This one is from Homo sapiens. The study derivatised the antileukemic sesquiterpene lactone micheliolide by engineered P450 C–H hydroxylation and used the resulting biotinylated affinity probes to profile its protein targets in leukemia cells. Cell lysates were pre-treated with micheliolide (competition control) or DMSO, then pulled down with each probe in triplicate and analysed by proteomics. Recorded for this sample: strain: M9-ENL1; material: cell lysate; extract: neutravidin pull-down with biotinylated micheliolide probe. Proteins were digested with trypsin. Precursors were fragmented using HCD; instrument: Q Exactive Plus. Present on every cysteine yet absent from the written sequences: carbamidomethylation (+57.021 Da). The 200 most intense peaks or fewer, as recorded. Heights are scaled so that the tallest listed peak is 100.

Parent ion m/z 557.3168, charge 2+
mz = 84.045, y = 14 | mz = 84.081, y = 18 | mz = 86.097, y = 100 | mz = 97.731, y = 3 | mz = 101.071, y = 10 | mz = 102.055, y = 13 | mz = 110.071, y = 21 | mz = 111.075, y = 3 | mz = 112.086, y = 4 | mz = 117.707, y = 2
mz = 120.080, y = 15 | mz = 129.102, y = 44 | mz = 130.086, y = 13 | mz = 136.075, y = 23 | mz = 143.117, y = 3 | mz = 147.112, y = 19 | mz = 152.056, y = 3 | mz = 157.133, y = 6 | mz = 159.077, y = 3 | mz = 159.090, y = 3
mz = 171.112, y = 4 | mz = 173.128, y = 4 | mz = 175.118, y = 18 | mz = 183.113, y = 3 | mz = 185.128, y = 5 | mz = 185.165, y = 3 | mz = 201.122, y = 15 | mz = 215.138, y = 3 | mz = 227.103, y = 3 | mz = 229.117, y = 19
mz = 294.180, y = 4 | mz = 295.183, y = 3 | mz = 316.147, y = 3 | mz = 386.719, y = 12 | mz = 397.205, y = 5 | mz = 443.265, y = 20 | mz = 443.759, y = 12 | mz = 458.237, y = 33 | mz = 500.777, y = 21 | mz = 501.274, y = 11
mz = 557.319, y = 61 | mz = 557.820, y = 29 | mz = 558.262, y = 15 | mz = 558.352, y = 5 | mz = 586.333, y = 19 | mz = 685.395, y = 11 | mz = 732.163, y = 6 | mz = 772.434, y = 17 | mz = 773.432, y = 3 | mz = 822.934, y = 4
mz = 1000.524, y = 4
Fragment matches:
| m/z | ion |
|---|---|
| 84.045 | E-H2O immonium |
| 84.081 | K-NH3 immonium |
| 86.097 | L/I immonium |
| 102.055 | E immonium |
| 112.086 | R-NH3 immonium |
| 175.118 | y(1) |
| 201.122 | a(2) |
| 229.117 | b(2) |
| 386.719 | y(7) 2+ |
| 443.265 | y(8) 2+ |
| 458.237 | y(4) |
| 500.777 | y(9) 2+ |
| 501.274 | y(9) 2+ iso1 |
| 557.319 | prec 2+ |
| 557.820 | prec 2+ iso1 |
| 586.333 | y(5) |
| 685.395 | y(6) |
| 772.434 | y(7) |
| 773.432 | y(7) iso1 |
| 1000.524 | y(9) |
Candidate: IDLSVKPGER, almost certain
PTMs: none
Theoretical neutral mass: 1112.6190 Da
Mass error: +0.1 ppm
Bonds covered: 7 of 9
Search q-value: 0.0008
Organism: Homo sapiens
Residues whose order the peaks leave open: P7-E9